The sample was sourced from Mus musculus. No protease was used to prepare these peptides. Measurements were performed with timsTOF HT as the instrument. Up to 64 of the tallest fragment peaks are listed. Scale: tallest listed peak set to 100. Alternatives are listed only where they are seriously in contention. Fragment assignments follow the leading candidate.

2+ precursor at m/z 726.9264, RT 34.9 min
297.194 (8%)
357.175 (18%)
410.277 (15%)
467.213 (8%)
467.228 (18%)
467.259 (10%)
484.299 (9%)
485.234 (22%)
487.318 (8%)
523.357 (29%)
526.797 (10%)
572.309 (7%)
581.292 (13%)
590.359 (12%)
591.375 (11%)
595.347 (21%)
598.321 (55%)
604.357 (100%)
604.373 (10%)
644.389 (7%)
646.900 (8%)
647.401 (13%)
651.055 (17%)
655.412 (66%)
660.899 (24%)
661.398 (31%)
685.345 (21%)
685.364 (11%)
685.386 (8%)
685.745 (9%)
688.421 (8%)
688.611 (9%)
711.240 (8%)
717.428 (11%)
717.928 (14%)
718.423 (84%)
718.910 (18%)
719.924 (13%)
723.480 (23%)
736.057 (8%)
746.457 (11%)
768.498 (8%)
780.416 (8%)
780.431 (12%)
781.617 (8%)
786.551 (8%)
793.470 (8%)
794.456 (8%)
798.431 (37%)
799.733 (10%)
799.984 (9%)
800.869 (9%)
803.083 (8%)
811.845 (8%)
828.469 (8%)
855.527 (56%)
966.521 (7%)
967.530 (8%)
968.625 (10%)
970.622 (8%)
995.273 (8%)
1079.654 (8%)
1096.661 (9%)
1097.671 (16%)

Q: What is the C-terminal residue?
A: That is asparagine (N).

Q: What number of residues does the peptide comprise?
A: Residue count: 13.

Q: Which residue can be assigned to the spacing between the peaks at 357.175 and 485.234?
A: Gap of 128.059 observed, consistent with residue mass 128.059 for glutamine (Q).

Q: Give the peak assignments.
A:
y4+: 487.318
y6+ +PA: 655.412
y7+ +L: 768.498
y8+ +S: 855.527
y9+ +I: 968.625
y10+ +Q: 1096.661
b3+ +[Acetyl]-ADK: 357.175
b4+ +Q: 485.234
b5+ +I: 598.321
b6+ +S: 685.345
b7+ +L: 798.431
b9+ +PA: 966.521
b11++ +KL: 604.357
b12++ +I: 660.899
y10-NH3+: 1079.654
y11-NH3++: 604.373
y12-H2O++: 661.398
b4-H2O+: 467.228
b5-NH3+: 581.292
b7-H2O+: 780.431
b11-H2O++: 595.347
precursor-H2O++: 717.928
precursor-NH3++: 718.423
int. PAK: 297.194
int. LPAK: 410.277
int. PAKLI: 523.357
b9+ 13C: 967.530

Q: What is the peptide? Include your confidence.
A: [Acetyl]-ADKQISLPAKLIN (0.99)

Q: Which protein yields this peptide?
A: Mitochondrial glutamate carrier 1 (Slc25a22, Q9D6M3), residues 2 to 14.

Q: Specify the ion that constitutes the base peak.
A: For m/z 604.357, the assignment is b11++: the first 11 residues (ADKQISLPAKL), charge 2+.

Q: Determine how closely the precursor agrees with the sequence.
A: theoretical_mz=726.9247; error=+2.4 ppm.